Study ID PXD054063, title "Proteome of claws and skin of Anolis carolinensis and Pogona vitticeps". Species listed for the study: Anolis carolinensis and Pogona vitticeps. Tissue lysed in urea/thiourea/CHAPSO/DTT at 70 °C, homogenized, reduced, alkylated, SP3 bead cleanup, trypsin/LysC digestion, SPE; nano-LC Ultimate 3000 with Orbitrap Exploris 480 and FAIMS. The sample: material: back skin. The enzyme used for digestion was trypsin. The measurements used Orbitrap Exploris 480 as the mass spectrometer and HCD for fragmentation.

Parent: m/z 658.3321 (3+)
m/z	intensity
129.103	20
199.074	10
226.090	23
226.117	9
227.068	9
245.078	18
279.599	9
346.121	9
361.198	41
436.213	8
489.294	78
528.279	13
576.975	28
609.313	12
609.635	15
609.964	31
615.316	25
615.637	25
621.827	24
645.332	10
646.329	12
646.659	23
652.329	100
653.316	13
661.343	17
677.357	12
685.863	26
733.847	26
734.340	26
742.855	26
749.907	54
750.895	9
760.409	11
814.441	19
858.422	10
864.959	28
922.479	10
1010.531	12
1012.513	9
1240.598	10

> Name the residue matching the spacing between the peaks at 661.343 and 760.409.
That is a gap of 99.066, so it matches valine (V) (residue mass 99.068).

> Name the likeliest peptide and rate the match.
{"EDTEKERPVEVGDWRK": "confident"}

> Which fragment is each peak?
652.329 p-H2O+++; 489.294 y3; 749.907 y12++; 864.959 y14++; 576.975 y14+++; 742.855 b13++; 685.863 y11++; 734.340 b13-NH3++; 733.847 b13-H2O++; 615.316 y15+++; 129.103 y1-H2O; 814.441 y13++; 245.078 b2; 661.343 y5; 677.357 y11-NH3++; 760.409 y6; 922.479 y15++; 227.068 b2-H2O; 346.121 b3